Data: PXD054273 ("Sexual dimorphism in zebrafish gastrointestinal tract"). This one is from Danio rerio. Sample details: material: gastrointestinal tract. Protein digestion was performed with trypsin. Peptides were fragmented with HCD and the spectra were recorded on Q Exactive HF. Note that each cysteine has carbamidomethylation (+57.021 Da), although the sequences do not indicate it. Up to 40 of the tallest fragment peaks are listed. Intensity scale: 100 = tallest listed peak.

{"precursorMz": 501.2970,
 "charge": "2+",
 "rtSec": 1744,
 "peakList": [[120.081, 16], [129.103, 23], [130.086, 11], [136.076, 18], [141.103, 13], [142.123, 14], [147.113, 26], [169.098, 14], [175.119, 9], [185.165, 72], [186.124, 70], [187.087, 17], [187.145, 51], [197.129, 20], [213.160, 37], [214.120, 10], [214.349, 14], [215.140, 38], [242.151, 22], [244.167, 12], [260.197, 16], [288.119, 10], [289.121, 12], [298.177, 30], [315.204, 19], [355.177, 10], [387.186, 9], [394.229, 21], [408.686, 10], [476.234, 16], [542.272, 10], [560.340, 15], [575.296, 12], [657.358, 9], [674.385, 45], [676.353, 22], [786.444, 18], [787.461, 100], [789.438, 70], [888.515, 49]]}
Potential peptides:
1. IVLTVAEEK, 99%
Modifications: none; Theoretical neutral mass: 1000.5805 Da; Bond coverage: 4 of 8; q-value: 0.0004; From protein: Plectin isoform X1 (plecb, A0A8M9PDC8); Residues: 4346-4354; Taxon: Danio rerio
Fragment ions: 185.165: a2; 789.438: y7; 213.160: b2; 147.113: y1; 129.103: y1-H2O; 676.353: y6; 476.234: y4; 130.086: y1-NH3; 387.186: y3-H2O